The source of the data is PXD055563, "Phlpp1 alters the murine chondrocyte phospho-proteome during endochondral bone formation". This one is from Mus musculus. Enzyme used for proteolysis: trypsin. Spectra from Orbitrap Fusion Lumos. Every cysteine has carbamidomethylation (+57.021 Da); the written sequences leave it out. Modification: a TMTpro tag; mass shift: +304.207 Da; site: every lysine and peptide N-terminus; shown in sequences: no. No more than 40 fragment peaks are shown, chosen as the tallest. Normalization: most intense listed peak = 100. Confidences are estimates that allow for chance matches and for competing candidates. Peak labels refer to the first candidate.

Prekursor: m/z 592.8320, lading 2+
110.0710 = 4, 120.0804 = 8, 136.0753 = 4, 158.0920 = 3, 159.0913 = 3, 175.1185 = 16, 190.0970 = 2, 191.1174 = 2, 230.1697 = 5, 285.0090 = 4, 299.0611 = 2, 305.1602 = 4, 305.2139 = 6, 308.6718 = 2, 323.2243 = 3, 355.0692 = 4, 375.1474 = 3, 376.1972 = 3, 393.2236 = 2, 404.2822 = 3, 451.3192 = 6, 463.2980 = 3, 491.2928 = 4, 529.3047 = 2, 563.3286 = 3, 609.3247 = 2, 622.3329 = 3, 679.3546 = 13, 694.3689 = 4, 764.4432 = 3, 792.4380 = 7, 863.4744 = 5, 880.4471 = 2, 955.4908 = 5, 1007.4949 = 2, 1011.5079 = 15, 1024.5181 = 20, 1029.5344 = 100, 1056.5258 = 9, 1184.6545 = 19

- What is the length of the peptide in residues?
  Residue count: 7.

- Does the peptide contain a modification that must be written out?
  Nope.

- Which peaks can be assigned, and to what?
  * 175.1185 = y1
* 393.2236 = y3
* 563.3286 = y5
* 694.3689 = y6
* 491.2928 = b1
* 622.3329 = b2
* 679.3546 = b3
* 792.4380 = b4
* 863.4744 = b5
* 158.0920 = y1-NH3
* 305.1602 = y2-NH3
* 376.1972 = y3-NH3
* 463.2980 = a1
* 764.4432 = a4
* 1184.6545 = precursor
* 120.0804 = immonium F
* 159.0913 = immonium W
* 305.2139 = intact tag

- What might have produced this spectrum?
  WMGIAFR
Confidence: firm, 99%